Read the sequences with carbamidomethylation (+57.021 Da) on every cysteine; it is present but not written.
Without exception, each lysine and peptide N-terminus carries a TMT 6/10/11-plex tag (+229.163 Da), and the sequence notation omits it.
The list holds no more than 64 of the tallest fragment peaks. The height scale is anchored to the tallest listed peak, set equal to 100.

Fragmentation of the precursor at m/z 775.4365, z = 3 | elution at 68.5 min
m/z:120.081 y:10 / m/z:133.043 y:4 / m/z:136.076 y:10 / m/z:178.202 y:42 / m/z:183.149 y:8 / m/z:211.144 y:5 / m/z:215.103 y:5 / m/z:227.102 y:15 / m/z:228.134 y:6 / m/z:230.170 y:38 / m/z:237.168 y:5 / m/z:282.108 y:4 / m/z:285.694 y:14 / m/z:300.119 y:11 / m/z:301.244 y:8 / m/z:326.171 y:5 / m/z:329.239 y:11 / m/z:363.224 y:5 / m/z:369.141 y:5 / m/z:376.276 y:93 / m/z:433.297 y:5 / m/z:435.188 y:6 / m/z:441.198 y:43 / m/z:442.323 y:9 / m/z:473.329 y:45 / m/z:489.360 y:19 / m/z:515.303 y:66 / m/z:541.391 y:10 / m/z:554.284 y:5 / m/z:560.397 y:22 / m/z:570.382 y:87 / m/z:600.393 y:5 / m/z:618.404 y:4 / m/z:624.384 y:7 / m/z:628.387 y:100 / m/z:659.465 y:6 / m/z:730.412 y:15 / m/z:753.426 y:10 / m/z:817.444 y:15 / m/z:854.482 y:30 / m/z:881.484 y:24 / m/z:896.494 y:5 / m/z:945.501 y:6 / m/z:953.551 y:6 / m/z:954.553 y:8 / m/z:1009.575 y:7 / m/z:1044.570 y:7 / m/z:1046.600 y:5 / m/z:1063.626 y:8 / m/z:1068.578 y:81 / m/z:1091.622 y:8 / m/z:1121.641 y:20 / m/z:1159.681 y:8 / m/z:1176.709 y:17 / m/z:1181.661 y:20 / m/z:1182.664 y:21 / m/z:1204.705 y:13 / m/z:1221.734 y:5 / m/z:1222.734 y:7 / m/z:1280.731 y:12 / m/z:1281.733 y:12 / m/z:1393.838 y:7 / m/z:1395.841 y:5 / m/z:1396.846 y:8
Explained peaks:
376.276,y1 +K
473.329,y2 +P
237.168,y2^2
570.382,y3 +P
285.694,y3^2
730.412,y4 +C
817.444,y5 +S
945.501,y6 +Q
1044.570,y7 +V
515.303,b3 +GLD
628.387,b4 +I
854.482,b6 +PE
953.551,b7 +V
1068.578,b8 +D
1181.661,b9 +L
1280.731,b10 +V
896.494,y14-18^2
600.393,a4
183.149,internal-IP-28
211.144,internal-IP
215.103,internal-VD
227.102,internal-PE
228.134,internal-VQ
326.171,internal-DIP
441.198,internal-PEVD
554.284,internal-PEVDL
133.043,imm C(cam)
230.170,whole tag
1182.664,b9 isotope
1281.733,b10 isotope
Assignment: GLDIPEVDLVVQSCPPK
Confidence: very strong, 99%
Mods: only the fixed ones | Elemental formula: C98[13C]8H176N22[15N]2O31S | Theoretical neutral mass: 2323.2863 Da | Mass error: +0.6 ppm | Bond coverage: 13 of 16 | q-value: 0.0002 | Protein match: Nucleolar RNA helicase 2 (Ddx21, Q9JIK5) | Residues: 572-588 | Protein's organism: Mus musculus | Observed mass: 2323.288 Da | Order not fixed by the main ion series: G1-D3, P5-E6

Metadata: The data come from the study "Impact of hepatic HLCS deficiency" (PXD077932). The sample comes from Mus musculus. Experimental condition: run type: fraction series; material: liver; genotype: Hlcs floxed; time: 24 h fasted; tmt mix: eGFP-injected control and iCre-injected Hlcs liver knockout; fraction: 4. Proteolysis was carried out with trypsin. Fragmentation: HCD; instrument: Orbitrap Fusion Lumos.